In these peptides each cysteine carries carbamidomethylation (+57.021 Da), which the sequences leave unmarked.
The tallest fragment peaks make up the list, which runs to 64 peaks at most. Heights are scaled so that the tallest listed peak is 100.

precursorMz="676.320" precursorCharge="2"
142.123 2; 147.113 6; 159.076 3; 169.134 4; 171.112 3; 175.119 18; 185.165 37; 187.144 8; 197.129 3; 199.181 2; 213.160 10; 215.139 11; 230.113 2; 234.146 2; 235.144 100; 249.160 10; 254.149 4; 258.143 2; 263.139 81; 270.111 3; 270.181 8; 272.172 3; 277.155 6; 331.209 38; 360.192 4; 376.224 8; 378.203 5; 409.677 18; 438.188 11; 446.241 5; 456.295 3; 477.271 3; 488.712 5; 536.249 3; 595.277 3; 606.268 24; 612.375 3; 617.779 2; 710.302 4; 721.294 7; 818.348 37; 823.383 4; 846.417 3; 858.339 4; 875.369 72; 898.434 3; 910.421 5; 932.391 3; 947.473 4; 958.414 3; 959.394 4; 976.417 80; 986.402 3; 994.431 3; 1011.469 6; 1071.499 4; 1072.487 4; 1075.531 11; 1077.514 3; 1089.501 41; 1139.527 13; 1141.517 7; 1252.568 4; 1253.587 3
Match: VYLTGPDCDGVR (confident, 99%)
Modifications: only the fixed ones | Calculated mass: 1350.6238 Da | Intensity explained: 78% | Backbone bonds with an ion: 10 of 11 | Protein match: Proteasomal ATPase-associated factor 1 (A0A8R2ANJ9) | Taxon: Bombyx mori | Neutral mass: 1350.625 Da
Marked peaks: 159.08 -> TG internal, 175.12 -> y1, 187.14 -> LT-CO internal, 197.13 -> LT-H2O internal, 215.14 -> LT internal, 235.14 -> a2, 249.16 -> YL-CO internal, 263.14 -> b2, 270.11 -> GPD internal, 277.16 -> YL internal, 331.21 -> y3, 360.19 -> YLT-H2O internal, 376.22 -> b3, 378.20 -> YLT internal, 409.68 -> y7^2+, 438.19 -> y8^2+, 446.24 -> y4, 477.27 -> b4, 488.71 -> y9^2+, 536.25 -> y10-H2O^2+, 606.27 -> y5, 617.78 -> y11-H2O^2+, 721.29 -> y6, 818.35 -> y7, 858.34 -> y8-NH3, 875.37 -> y8, 958.41 -> y9-H2O, 959.39 -> y9-NH3, 976.42 -> y9, 1071.50 -> y10-H2O, 1089.50 -> y10, 1252.57 -> y11
Likely co-fragmented peptide: VIGATSLDDM[Oxidation]VSK (2+), giving 147.11 -> y1, 213.16 -> b2, 234.15 -> y2, 270.18 -> b3, 595.28 -> y5, 710.30 -> y6, 823.38 -> y7, 910.42 -> y8, 1011.47 -> y9, 1139.53 -> y11

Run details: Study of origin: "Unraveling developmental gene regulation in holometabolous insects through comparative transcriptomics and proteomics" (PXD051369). The sample was taken from Bombyx mori. Sample conditions: material: whole animal; time: egg, freshly laid (white); stage: egg. The protease used was trypsin. Which instrument and fragmentation? Orbitrap Exploris 480 and HCD.